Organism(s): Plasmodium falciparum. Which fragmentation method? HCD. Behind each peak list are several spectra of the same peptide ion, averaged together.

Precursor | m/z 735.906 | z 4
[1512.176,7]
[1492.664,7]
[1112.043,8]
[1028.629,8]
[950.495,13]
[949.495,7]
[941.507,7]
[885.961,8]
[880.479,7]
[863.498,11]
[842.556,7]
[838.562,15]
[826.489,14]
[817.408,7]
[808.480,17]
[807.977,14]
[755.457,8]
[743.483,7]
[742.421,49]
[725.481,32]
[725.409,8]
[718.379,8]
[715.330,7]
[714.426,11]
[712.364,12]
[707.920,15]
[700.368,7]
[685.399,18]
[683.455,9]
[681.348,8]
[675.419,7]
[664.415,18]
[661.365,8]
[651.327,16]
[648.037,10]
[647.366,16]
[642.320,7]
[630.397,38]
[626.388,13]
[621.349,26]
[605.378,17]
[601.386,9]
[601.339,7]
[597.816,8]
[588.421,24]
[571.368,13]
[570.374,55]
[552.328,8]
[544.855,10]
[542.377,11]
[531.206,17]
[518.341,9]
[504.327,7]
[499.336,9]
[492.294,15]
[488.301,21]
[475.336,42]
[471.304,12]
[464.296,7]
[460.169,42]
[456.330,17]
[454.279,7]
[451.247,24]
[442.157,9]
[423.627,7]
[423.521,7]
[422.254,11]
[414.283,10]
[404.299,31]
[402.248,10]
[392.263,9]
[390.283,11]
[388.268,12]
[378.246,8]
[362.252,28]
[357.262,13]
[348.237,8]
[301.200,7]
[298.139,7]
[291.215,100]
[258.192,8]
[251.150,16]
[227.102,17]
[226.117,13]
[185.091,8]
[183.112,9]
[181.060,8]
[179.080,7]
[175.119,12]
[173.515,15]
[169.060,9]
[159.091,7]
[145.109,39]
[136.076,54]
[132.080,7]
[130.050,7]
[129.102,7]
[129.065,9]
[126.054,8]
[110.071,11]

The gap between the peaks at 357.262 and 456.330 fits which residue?
The spacing of 99.068 matches valine (V), whose residue mass is 99.068.

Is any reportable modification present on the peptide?
Yes, the peptide carries an iTRAQ 4-plex tag on the N-terminus, carbamidomethylation on C10 and an iTRAQ 4-plex tag on K23.

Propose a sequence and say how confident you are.
[iTRAQ4plex]-LVVNNGPEAC[Carbamidomethyl]QSIYYLHLHILAK[iTRAQ4plex] (firm)

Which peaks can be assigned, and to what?
291.215 y1; 362.252 y2; 475.336 y3; 588.421 y4; 725.481 y5; 838.562 y6; 544.855 y8^2; 626.388 y9^2; 707.920 y10^2; 807.977 y12^2; 258.192 b1; 357.262 b2; 456.330 b3; 570.374 b4; 863.498 y13-NH3^2; 542.377 a4; 298.139 int(PEA); 110.071 Imm-H; 136.076 Imm-Y; 145.109 cleaved tag; 571.368 b4 M+1; 808.480 y12^2 M+1

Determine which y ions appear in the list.
y1, y2, y3, y4, y5, y6, y8, y9, y10 and y12.

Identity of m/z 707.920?
You are looking at y10^2 at m/z 707.920, which corresponds to the last 10 residues (YYLHLHILAK), charge 2+.